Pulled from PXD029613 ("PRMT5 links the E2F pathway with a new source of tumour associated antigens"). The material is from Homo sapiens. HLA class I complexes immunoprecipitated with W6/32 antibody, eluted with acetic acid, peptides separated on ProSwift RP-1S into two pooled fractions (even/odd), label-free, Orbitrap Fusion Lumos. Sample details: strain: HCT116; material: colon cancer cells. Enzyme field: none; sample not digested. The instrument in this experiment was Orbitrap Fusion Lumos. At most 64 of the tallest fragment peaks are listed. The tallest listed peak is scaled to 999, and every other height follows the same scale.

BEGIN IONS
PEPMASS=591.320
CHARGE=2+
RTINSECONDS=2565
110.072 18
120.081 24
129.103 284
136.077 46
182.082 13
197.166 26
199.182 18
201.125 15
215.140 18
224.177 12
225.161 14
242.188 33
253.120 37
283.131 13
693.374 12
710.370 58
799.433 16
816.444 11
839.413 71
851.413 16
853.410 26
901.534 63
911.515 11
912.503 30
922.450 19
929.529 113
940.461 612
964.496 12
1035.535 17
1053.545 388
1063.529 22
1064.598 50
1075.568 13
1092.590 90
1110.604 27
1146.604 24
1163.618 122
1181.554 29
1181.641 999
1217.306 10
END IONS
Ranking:
1. KLTEMRGIYA [99%]
Formula: C52H88N14O15S
Theoretical neutral mass: 1180.6274 Da
Intensity explained: 79%
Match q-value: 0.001
Annotation: 136.08 [immonium Y] | 215.14 [internal-LT] | 224.18 [b2-H2O] | 225.16 [b2-NH3] | 242.19 [b2] | 253.12 [y2] | 710.37 [y6] | 816.44 [b7] | 839.41 [y7] | 901.53 [a8] | 911.52 [b8-H2O] | 912.50 [b8-NH3] | 922.45 [y8-H2O] | 929.53 [b8] | 940.46 [y8] | 1035.54 [y9-H2O] | 1053.55 [y9] | 1064.60 [a9] | 1075.57 [b9-NH3] | 1092.59 [b9] | 1181.64 [prec]